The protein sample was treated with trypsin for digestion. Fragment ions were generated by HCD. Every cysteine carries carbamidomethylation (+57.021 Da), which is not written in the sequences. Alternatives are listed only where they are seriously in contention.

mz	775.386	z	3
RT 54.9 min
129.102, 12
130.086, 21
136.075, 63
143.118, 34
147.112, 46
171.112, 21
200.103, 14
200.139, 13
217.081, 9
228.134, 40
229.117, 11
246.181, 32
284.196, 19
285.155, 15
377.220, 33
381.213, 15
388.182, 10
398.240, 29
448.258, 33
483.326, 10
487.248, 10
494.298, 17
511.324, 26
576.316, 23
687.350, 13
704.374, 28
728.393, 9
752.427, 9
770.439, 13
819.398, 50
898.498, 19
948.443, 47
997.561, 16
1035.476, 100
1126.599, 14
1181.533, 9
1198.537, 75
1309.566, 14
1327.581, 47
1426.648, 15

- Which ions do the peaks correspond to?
  y1-H2O = 129.10; y1-NH3 = 130.09; imm Y = 136.08; a2 = 143.12; y1 = 147.11; b2 = 171.11; int AQ = 200.10; int IN-CO = 200.14; int SE = 217.08; int IN = 228.13; int VE = 229.12; y2 = 246.18; b3 = 284.20; y3 = 377.22; b4-NH3 = 381.21; int STAQ = 388.18; b4 = 398.24; y4 = 448.26; a5 = 483.33; b5-NH3 = 494.30; b5 = 511.32; y5 = 576.32; y6-NH3 = 687.35; y6 = 704.37; b8-H2O = 752.43; b8 = 770.44; y7 = 819.40; b9 = 898.50; y8 = 948.44; b10 = 997.56; y9 = 1035.48; b11 = 1126.60; y10 = 1198.54; y11-H2O = 1309.57; y11 = 1327.58; y12 = 1426.65

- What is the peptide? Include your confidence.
  GIINLSTAQVEYSEDQQAMVK
Probability: 0.99

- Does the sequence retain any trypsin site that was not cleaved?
  It has none.

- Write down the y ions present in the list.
  y1, y2, y3, y4, y5, y6, y7, y8, y9, y10, y11 and y12.

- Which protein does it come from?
  Kinesin-like protein KIF1B (KIF1B, O60333), residues 1743 to 1763.